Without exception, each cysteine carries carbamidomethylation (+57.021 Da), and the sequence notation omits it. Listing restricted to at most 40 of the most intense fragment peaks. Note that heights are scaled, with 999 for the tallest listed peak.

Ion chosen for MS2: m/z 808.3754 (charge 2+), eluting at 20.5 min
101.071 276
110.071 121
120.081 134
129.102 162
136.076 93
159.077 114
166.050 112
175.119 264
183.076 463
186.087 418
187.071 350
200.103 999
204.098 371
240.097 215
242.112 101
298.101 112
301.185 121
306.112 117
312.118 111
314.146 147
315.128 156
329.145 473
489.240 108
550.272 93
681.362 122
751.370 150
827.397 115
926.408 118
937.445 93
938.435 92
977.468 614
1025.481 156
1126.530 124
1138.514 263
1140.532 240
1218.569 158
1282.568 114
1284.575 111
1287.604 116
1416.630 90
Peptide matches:
  AQEFGQQHVTGTQQG: 0.99
Formula: C67H102N22O25
Backbone bonds with an ion: 9 of 14
Measured neutral mass: 1614.736 Da
Order taken from the database: A1-Q2, G5-Q7, G11-T12, Q14-G15
Identified fragments: imm Q 101.07, imm H 110.07, imm F 120.08, TG internal 159.08, b2-17 183.08, y2-18 186.09, y2-17 187.07, b2 200.10, y2 204.10, b3-17 312.12, y3-18 314.15, y3-17 315.13, b3 329.15, y8 827.40, b8 926.41, y9-18 937.45, y9-17 938.44, b9 1025.48, b10 1126.53, y11 1140.53, b12 1284.58, y12 1287.60, y13 1416.63

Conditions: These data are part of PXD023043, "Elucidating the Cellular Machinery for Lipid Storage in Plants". The specimen is from Nicotiana benthamiana. Conditions of this sample: material: leaf GFP affinity capture eluate; extract: GFP-Trap pull-down, in-gel trypsin digest. The proteins underwent trypsin digestion. Note that the instrument was Q Exactive.